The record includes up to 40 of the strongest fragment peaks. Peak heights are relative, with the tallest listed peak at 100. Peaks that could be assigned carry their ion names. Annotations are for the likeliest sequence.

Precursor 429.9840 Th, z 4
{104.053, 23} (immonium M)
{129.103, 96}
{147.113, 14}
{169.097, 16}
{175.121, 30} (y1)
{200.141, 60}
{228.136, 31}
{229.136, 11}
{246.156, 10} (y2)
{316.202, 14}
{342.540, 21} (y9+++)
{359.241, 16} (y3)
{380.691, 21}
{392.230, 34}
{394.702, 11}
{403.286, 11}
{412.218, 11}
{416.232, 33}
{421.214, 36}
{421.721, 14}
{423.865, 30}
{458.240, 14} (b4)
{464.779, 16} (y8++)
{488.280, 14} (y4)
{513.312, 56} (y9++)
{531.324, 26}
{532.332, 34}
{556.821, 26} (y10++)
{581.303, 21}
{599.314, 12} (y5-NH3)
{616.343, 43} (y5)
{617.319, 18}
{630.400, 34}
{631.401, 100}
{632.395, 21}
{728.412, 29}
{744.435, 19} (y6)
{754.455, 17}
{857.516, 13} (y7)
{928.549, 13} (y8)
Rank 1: NKNTM[Oxidation]SPALKQEIAR
Chance of being right: 0.99
Mods: oxidation on M5 | Mass error: +4.7 ppm | Intensity explained: 30% | Measured neutral mass: 1715.907 Da

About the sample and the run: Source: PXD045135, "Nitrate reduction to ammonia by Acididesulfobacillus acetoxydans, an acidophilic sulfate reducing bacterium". Species of origin: Acididesulfobacillus acetoxydans. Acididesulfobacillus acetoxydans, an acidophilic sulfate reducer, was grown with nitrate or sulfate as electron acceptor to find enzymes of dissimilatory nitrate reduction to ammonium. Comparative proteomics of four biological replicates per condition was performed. Sample details: strain: DSM 29876; material: cells; medium: anoxic basal medium with glycerol and yeast extract; time: mid-exponential phase; treatment: sulfate as electron acceptor (20 mM sulfate). Peptides were produced with trypsin as the protease. The instrument in this experiment was Orbitrap Exploris 480; ions were fragmented by HCD.